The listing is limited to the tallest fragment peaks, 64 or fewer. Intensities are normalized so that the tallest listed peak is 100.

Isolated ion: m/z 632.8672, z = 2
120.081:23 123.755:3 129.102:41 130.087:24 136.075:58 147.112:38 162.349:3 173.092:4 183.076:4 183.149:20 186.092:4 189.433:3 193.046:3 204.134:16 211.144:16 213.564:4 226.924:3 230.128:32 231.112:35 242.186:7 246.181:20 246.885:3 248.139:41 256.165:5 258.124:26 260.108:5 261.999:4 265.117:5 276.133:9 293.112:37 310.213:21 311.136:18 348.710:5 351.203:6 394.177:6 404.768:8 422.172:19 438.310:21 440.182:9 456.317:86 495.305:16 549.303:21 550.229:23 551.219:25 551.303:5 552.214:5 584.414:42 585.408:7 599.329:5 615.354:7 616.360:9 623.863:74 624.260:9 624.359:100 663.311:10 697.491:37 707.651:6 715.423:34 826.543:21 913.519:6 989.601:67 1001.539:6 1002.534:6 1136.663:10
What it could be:
#1 QFYEIKPLVK (99%)
Theoretical neutral mass: 1263.7227 Da | Error: -2.3 ppm | Matched intensity: 79% | Protein's organism: Homo sapiens | Neutral mass: 1263.720 Da | Residues whose order the peaks leave open: P7-L8
Peak identities:
y(1) 147.112
y(2) 246.181
y(4) 456.317
y(5) 584.414
y(6) 697.491
y(7) 826.543
y(8) 989.601
y(8)++ 495.305
y(9) 1136.663
b(2) 276.133
y(1)-H2O 129.102
y(1)-NH3 130.087
y(4)-H2O 438.310
y(7)-H2O++ 404.768
b(2)-H2O 258.124
b(3)-NH3 422.172
b(4)-H2O 550.229
b(4)-NH3 551.219
b(5)-H2O 663.311
b(8)-H2O 1001.539
b(8)-NH3 1002.534
b(9)-NH3++ 551.303
a(2) 248.139
prec-H2O++ 623.863
prec-NH3++ 624.359
internal PL-CO 183.149
internal PL 211.144
internal IK 242.186
internal YE-CO 265.117
internal YE 293.112
internal PLV 310.213
internal FY 311.136
internal FYE 440.182
immonium F 120.081
immonium Y 136.075

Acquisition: The biological source of the sample is Homo sapiens. Fragmented using HCD.